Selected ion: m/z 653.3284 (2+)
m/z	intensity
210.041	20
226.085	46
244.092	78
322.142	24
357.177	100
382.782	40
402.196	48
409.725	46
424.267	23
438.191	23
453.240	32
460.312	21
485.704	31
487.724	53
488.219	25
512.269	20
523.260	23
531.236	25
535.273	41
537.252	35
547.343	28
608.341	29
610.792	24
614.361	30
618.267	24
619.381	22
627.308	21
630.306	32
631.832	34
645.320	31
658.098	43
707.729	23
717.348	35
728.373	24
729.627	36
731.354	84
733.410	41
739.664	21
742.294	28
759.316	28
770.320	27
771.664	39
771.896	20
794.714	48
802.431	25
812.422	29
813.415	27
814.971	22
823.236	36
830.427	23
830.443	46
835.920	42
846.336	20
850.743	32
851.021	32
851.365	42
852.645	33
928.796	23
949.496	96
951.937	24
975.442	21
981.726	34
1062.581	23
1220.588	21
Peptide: DQLSEDASKVIT
Match confidence: 99%
Not ruled out: none
Mass error: -2.9 ppm
Matched intensity: 30%
From protein: Secretogranin-2 (Scg2, Q03517)
Location: 303-314
Assigned peaks:
ion	m/z
y4+	460.312
y5+ +S	547.343
y7+ +DA	733.410
y9+ +SE	949.496
y10+ +L	1062.581
b2+ +DQ	244.092
b3+ +L	357.177
b7+	759.316
b8+ +S	846.336
b9++ +K	487.724
b10++ +V	537.252
b2-H2O+	226.085
b7-NH3+	742.294
internal-DASK	402.196

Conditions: The sample derives from Mus musculus. Sample details: material: pancreas; extract: endogenous peptide extract. Keep in mind that nobody digested this sample with a protease before measuring it. These spectra were measured on timsTOF HT.